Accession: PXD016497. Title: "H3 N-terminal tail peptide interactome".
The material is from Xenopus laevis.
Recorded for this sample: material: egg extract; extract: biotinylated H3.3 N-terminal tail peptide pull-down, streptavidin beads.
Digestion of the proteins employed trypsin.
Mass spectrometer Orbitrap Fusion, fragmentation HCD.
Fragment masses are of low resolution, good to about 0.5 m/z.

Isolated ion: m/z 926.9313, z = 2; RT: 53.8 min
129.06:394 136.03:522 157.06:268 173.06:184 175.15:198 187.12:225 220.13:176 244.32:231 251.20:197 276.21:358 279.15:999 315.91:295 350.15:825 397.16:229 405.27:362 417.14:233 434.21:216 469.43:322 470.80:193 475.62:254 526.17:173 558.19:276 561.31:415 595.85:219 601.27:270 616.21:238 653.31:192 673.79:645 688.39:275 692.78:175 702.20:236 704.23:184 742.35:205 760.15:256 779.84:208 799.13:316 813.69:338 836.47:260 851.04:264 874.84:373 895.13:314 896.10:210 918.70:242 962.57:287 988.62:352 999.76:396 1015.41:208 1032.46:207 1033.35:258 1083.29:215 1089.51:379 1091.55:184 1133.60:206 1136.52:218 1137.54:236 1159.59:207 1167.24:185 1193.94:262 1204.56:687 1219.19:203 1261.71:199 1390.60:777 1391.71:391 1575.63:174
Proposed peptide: YDALGEDTNAELGVETR
Confidence: confident, 99%
Alternative assignments: none
Chemical formula: C77H121N21O32
Calculated monoisotopic mass: 1851.8487 Da
Backbone bonds with an ion: 10 of 16
Observed mass: 1851.848 Da
Residues whose order the peaks leave open: Y1-D2, G5-E6, N9-L12, G13-V14
Explained peaks: y1+ = 175.15 | y2+ = 276.21 | y3+ = 405.27 | y5+ = 561.31 | y9+ = 988.62 | y10+ = 1089.51 | y11+ = 1204.56 | y13+ = 1390.60 | b2+ = 279.15 | b3+ = 350.15 | y1-H2O+ = 157.06 | y16-H2O++ = 836.47 | b10-H2O+ = 1032.46 | b10-NH3+ = 1033.35 | a2+ = 251.20 | y13+ M+1 = 1391.71